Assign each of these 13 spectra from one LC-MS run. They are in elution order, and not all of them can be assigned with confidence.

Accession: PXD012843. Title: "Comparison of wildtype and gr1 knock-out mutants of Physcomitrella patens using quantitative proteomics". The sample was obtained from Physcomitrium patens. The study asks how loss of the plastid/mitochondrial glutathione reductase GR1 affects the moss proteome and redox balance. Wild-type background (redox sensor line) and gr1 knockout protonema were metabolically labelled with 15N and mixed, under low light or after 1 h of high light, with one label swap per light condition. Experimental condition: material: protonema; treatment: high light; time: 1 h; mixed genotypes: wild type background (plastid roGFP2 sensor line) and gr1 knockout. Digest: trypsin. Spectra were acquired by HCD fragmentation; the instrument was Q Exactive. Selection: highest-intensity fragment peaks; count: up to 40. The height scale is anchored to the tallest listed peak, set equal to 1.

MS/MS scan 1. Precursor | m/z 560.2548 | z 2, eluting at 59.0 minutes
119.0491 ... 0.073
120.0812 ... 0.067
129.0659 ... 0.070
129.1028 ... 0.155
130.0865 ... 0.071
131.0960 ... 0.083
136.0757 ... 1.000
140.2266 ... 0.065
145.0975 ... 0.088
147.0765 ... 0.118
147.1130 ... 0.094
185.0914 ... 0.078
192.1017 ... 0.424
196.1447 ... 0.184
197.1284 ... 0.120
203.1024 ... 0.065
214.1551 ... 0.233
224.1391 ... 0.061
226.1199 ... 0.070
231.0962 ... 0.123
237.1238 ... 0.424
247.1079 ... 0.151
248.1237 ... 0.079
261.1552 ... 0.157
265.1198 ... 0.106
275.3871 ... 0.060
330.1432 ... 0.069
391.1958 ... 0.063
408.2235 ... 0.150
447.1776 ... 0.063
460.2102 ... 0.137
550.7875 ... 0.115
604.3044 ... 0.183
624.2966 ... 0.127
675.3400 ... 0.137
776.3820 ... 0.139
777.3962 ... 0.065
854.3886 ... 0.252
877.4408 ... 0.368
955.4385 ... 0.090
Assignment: YTTETDFNK as its M+1 isotope (very high, 99%)
Chemical formula: C49H71N11O19
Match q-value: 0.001
Residues the ladder does not order: T3-E4, T5-D6
Fragment annotation: 147.1130 y1 +K, 261.1552 y2 +N, 408.2235 y3 +F, 624.2966 y5 +TD, 854.3886 y7 +TE, 955.4385 y8 +T, 265.1198 b2 +YT, 129.1028 y1-H2O, 130.0865 y1-NH3, 391.1958 y3-NH3, 247.1079 b2-H2O, 237.1238 a2, 185.0914 int(TT-H2O), 203.1024 int(TT), 231.0962 int(TE), 120.0812 F immonium, 136.0757 Y immonium

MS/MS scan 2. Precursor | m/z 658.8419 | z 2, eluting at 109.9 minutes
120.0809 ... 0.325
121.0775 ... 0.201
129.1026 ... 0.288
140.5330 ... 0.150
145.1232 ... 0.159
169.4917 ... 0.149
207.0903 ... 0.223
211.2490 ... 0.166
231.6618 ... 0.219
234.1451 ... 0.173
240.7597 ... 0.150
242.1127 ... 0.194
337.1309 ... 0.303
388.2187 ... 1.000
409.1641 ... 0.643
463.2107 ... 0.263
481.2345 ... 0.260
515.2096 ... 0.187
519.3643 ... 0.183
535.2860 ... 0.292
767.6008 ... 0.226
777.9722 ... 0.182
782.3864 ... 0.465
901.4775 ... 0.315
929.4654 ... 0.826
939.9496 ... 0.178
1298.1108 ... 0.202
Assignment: NDRPLWFPGSK (moderate, 75%)
Fragment annotation: 234.1451 y2 +SK, 388.2187 y4 +PG, 535.2860 y5 +F, 782.3864 b6, 929.4654 b7 +F, 129.1026 y1-H2O, 242.1127 int(PGS), 120.0809 F immonium

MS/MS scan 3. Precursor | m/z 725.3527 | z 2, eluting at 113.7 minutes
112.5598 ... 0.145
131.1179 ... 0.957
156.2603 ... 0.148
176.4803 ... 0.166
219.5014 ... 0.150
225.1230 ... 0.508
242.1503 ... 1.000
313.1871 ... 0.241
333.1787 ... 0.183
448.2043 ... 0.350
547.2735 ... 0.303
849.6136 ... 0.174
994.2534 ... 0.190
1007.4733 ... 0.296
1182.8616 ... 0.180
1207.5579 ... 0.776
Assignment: LQAETDMIVDADK as its M+1 isotope (very high, 99%)
Chemical formula: C60H101N15O24S
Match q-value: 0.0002
Residues the ladder does not order: L1-Q2, T5-I8, A11-K13
Fragment annotation: 333.1787 y3 +ADK, 448.2043 y4 +D, 547.2735 y5 +V, 1007.4733 y9, 1207.5579 y11 +AE, 242.1503 b2 +LQ, 313.1871 b3 +A, 225.1230 b2-NH3

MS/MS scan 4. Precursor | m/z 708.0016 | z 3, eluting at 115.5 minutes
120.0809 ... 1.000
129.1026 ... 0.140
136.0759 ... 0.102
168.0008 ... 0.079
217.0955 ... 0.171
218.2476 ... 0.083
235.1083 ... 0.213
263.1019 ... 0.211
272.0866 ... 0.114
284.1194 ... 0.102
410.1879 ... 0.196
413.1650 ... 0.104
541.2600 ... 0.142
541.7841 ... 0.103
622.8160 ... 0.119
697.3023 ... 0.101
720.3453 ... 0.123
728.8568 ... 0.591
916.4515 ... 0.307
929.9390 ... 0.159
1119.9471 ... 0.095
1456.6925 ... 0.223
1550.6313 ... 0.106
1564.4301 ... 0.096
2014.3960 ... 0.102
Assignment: FDDSSIPDAEKPVC(+57.02)GDLQK as its M+1 isotope (high, 90%)
Chemical formula: C90H141N23O34S
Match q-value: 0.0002
Residues the ladder does not order: F1-D2, D3-I6, P7-D8, A9-K11, P12-K19
Fragment annotation: 916.4515 y8, 622.8160 y11 2+ +AEK, 1456.6925 y13 +PD, 728.8568 y13 2+, 929.9390 y17 2+, 263.1019 b2 +FD, 129.1026 y1-H2O, 235.1083 a2, 413.1650 int(PDAE), 541.2600 int(PDAEK), 120.0809 F immonium

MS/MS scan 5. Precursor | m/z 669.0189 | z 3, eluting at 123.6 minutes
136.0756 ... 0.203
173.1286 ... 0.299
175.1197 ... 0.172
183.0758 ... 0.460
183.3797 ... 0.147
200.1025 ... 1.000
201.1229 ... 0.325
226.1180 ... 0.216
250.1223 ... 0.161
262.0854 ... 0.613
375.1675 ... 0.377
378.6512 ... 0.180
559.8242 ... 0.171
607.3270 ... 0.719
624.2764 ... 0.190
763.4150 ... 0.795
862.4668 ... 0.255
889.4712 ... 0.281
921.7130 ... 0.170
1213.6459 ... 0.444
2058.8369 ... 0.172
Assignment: AQLSIYDPQVTEDQIKR as its M+1 isotope (high, 90%)
Chemical formula: C87H142N24O30
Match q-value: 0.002
Residues the ladder does not order: A1-Q2, L3-D7, P8-V10, T11-K16
Fragment annotation: 175.1197 y1 +R, 889.4712 y7, 1213.6459 y10 +PQV, 607.3270 y10 2+, 200.1025 b2 +AQ, 183.0758 b2-NH3, 173.1286 int(LS-CO), 201.1229 int(LS), 226.1180 int(PQ), 136.0756 Y immonium

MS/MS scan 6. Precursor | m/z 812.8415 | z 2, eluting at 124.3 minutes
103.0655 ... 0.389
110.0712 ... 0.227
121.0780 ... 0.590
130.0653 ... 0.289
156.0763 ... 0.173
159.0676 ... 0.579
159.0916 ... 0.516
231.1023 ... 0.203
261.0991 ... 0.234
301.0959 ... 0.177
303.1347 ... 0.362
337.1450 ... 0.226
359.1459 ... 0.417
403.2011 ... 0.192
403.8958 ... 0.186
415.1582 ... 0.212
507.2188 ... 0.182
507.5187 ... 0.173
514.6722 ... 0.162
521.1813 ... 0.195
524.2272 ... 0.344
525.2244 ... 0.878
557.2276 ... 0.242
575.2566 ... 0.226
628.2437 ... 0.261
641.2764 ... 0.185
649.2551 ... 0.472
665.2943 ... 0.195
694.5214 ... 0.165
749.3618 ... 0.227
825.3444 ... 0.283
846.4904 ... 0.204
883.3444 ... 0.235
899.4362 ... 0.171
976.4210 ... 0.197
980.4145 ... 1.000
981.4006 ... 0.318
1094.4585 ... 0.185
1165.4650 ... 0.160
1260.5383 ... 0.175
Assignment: WGDTANPAYGSFSDH (moderate, 80%)
Fragment annotation: 156.0763 y1 +H, 649.2551 y6, 883.3444 y8 +AY, 980.4145 y9 +P, 1094.4585 y10 +N, 976.4210 b9, 628.2437 b6-NH3, 110.0712 H immonium, 159.0916 W immonium

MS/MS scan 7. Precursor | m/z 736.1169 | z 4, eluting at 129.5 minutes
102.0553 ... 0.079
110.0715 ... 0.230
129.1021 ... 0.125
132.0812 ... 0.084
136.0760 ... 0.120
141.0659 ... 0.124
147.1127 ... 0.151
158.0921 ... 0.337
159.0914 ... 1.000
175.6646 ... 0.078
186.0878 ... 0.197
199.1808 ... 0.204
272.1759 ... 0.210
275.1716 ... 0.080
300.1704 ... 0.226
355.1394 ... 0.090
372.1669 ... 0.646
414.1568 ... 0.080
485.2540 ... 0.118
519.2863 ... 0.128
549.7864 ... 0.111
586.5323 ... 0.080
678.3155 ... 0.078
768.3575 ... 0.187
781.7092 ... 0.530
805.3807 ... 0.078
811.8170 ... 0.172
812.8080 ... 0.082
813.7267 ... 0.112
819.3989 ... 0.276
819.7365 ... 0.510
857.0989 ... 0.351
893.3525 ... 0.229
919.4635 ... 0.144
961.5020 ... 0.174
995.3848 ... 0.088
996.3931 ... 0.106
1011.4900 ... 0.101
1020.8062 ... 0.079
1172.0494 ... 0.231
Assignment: NAWIIPTNRPEGSYENHGAVQSPFQK as its M+1 isotope (high, 90%)
Chemical formula: C131H194N38O40
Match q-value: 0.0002
Residues the ladder does not order: N1-A2, P6-N16, G18-S22, P23-F24
Fragment annotation: 147.1127 y1 +K, 275.1716 y2 +Q, 519.2863 y4 +PF, 961.5020 y9, 549.7864 y10 2+ +H, 1172.0494 y21 2+, 781.7092 y21 3+, 819.3989 y22 3+ +I, 857.0989 y23 3+ +I, 186.0878 b2 +NA, 372.1669 b3 +W, 485.2540 b4 +I, 129.1021 y1-H2O, 355.1394 b3-NH3, 158.0921 a2, 272.1759 int(WI-CO), 300.1704 int(WI), 102.0553 E immonium, 110.0715 H immonium, 136.0760 Y immonium, 159.0914 W immonium, 819.7365 y22 3+ M+1

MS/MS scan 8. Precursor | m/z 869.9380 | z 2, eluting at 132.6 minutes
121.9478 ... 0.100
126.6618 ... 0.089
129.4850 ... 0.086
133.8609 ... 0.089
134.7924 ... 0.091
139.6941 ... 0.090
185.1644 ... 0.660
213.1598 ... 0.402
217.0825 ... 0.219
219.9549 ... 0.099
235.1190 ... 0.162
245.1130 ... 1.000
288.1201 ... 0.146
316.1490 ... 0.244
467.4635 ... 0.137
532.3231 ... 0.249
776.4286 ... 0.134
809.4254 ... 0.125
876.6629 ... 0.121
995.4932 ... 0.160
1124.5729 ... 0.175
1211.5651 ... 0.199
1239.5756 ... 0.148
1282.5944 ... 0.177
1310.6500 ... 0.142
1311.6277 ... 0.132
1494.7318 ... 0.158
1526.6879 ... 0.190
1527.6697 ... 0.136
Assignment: IVSEADGYQPHLIAPE (high, 90%)
Chemical formula: C78H119N19O26
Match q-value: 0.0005
Residues the ladder does not order: I1-V2, S3-D6, G7-Q9, P10-L12, P15-E16
Fragment annotation: 245.1130 y2 +PE, 316.1490 y3 +A, 776.4286 y7, 1124.5729 y10 +GYQ, 1526.6879 y14, 213.1598 b2 +IV, 1310.6500 b12, 185.1644 a2, 217.0825 int(SE), 235.1190 int(PH), 288.1201 int(SEA), 532.3231 int(PHLIA)

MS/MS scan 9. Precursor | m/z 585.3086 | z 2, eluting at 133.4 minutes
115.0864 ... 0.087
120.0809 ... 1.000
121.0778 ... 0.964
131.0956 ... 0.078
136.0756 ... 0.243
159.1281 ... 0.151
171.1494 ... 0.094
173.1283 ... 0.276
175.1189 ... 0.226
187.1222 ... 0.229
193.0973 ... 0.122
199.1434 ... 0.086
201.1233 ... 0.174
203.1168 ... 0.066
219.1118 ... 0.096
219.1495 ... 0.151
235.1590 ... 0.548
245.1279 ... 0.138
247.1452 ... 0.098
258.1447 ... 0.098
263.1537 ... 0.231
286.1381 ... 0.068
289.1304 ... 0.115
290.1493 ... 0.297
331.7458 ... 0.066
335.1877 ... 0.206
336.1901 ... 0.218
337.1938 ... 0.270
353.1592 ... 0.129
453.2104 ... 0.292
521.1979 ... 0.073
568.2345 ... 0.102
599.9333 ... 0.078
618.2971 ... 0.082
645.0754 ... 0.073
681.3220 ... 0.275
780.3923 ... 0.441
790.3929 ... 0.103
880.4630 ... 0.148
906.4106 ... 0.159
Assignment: AAFVVIDYDR as its M+1 isotope (very high, 99%)
Chemical formula: C54H81N13O16
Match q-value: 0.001
Residues the ladder does not order: A1-F3, Y8-D9
Fragment annotation: 175.1189 y1 +R, 453.2104 y3 +YD, 568.2345 y4 +D, 681.3220 y5 +I, 780.3923 y6 +V, 290.1493 b3 +AAF, 115.0864 a2, 120.0809 F immonium, 136.0756 Y immonium

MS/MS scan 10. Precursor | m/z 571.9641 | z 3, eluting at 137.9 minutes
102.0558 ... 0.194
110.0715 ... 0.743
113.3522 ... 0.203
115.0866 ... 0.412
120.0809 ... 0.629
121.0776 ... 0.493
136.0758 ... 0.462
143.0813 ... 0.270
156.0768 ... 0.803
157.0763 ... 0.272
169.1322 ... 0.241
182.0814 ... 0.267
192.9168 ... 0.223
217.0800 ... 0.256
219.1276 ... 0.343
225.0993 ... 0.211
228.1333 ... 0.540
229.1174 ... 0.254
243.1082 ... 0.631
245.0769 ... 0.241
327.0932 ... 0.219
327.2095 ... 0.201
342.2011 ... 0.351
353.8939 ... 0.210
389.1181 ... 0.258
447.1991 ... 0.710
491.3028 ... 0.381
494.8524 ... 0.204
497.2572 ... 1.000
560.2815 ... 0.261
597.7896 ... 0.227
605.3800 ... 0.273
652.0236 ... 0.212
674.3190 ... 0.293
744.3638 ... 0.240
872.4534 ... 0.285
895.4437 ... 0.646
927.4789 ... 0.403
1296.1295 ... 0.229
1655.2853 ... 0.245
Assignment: AAVEKDELALNLGFSH (high, 90%)
Chemical formula: C76H120N20O25
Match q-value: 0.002
Residues the ladder does not order: V3-A9, G13-F14
Fragment annotation: 156.0768 y1 +H, 243.1082 y2 +S, 447.1991 y4 +GF, 560.2815 y5 +L, 674.3190 y6 +N, 143.0813 b2 +AA, 927.4789 b9, 225.0993 y2-H2O, 115.0866 a2, 102.0558 E immonium, 110.0715 H immonium, 120.0809 F immonium

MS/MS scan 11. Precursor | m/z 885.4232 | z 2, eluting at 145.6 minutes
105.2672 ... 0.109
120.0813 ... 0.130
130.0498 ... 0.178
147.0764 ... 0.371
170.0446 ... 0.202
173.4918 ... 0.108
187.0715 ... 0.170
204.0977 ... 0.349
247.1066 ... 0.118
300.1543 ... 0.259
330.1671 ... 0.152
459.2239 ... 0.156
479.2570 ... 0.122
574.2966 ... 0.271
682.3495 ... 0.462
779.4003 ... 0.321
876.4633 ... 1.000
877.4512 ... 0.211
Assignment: DLTFENSSPPPPGGAVGQ (high, 90%)
Chemical formula: C77H116N20O28
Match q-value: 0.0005
Residues the ladder does not order: D1-T3, F4-S8, P11-V16
Fragment annotation: 147.0764 y1 +Q, 204.0977 y2 +G, 682.3495 y8, 779.4003 y9 +P, 876.4633 y10 +P, 330.1671 b3 +DLT, 130.0498 y1-NH3, 187.0715 y2-NH3, 459.2239 b4-H2O, 120.0813 F immonium

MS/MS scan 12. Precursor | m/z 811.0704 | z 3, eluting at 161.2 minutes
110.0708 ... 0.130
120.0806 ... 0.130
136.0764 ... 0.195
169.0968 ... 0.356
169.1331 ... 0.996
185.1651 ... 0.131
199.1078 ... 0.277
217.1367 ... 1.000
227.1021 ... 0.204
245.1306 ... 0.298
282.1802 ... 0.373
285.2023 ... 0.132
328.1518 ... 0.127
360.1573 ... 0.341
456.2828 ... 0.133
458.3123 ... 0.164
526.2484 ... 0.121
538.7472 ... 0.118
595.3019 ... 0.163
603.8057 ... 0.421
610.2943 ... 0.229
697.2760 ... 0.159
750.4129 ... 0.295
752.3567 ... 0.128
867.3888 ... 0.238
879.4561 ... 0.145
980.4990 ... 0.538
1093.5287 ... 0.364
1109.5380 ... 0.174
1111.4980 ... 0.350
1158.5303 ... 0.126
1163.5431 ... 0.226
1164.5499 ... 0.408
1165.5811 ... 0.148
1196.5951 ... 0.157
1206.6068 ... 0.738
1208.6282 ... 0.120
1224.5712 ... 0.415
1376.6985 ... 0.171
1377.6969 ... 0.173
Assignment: LMDIDSEHLGIPETEYEAIVR as its M+1 isotope (very high, 99%)
Chemical formula: C106H168N26O37S
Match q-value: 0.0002
Residues the ladder does not order: L1-M2, I4-L9, Y16-E17, A18-R21
Fragment annotation: 458.3123 y4, 750.4129 y6 +YE, 879.4561 y7 +E, 980.4990 y8 +T, 1109.5380 y9 +E, 1206.6068 y10 +P, 603.8057 y10 2+, 1376.6985 y12 +GI, 1093.5287 y19 2+, 245.1306 b2 +LM, 360.1573 b3 +D, 1111.4980 b10, 1224.5712 b11 +I, 217.1367 a2, 1196.5951 a11, 199.1078 int(PE-CO), 227.1021 int(PE), 110.0708 H immonium, 136.0764 Y immonium, 1377.6969 y12 M+1

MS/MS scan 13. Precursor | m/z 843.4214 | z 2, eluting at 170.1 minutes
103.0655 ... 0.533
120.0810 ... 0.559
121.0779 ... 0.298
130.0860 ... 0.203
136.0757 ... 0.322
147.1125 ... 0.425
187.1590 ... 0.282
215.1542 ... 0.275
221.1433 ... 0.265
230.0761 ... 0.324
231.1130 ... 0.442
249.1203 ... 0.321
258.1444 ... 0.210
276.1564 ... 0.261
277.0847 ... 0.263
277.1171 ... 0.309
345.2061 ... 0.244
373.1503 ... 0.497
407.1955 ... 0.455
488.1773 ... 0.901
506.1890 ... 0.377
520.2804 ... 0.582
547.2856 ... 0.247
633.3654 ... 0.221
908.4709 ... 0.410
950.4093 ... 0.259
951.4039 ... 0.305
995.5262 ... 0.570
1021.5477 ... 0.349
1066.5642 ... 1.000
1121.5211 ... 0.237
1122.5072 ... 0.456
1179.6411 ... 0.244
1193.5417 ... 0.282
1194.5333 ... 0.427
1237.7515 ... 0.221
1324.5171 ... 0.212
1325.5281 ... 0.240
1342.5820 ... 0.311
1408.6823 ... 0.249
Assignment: EFNDIASQFIIMEK as its M+1 isotope (very high, 99%)
Chemical formula: C76H117N17O24S
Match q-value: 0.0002
Residues the ladder does not order: E1-F2, N3-D4, S7-F9
Fragment annotation: 147.1125 y1 +K, 276.1564 y2 +E, 407.1955 y3 +M, 520.2804 y4 +I, 633.3654 y5 +I, 995.5262 y8 +SQF, 1066.5642 y9 +A, 1179.6411 y10 +I, 277.1171 b2 +EF, 506.1890 b4 +ND, 130.0860 y1-NH3, 258.1444 y2-H2O, 373.1503 b3-H2O, 488.1773 b4-H2O, 249.1203 a2, 230.0761 int(ND), 120.0810 F immonium